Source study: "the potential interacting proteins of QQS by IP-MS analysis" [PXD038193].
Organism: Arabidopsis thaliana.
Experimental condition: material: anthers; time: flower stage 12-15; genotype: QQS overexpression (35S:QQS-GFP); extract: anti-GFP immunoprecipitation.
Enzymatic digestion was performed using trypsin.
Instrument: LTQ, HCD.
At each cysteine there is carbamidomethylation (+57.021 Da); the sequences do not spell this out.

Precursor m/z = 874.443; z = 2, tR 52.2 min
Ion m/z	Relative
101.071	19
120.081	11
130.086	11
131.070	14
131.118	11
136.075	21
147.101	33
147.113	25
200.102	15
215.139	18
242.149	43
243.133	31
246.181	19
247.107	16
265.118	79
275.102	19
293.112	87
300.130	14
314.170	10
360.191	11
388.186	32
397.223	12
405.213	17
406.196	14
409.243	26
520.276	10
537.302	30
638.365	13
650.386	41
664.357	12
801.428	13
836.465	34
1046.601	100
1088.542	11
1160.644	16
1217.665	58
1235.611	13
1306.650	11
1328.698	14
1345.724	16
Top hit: IEAQAFADLLEEGDVK, very likely, 90%
Modified residues: none | Elemental formula: C77H122N18O28 | Theoretical neutral mass: 1746.8676 Da | Share of listed intensity explained: 18% | Bonds covered: 7 of 15 | Residues whose order the peaks leave open: I1-E2, A7-D14
Identified fragments:
147.113 → y1+
246.181 → y2+
1088.542 → y10+
1235.611 → y11+
1306.650 → y12+
243.133 → b2+
314.170 → b3+
130.086 → y1-NH3+
215.139 → a2+
101.071 → Q immonium
120.081 → F immonium